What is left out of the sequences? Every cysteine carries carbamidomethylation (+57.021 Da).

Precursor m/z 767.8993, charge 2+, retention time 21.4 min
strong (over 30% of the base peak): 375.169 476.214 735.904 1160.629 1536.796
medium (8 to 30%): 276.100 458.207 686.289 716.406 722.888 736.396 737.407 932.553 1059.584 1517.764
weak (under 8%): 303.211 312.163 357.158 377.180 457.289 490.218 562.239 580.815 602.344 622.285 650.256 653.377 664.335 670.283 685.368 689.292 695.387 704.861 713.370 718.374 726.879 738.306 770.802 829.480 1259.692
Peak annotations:
303.21  y2 +KR
716.41  y6
829.48  y7 +L
1059.58  y9 +ET
1160.63  y10 +T
580.82  y10^2
1259.69  y11 +V
276.10  b2 +M(+15.99)Q
375.17  b3 +V
476.21  b4 +T
685.37  y12-18^2
357.16  b3-18
458.21  b4-18
689.29  b6-17
Top hit: M(+15.99)QVTETLNEGLKR
Reliability: confident
Mods: oxidation on M1 | Formula: C63H111N19O23S | Mass error: +1.3 ppm | Explained intensity: 44% | Order not shown by the fragments: M1-Q2, E5-T6, N8-L11, K12-R13

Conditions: Source organism: Brucella abortus. The sample: material: cell lysate; extract: Strep-tag affinity pull-down of MpcA (MagStrep XT beads). Digested with trypsin. Data acquired on timsTOF Pro.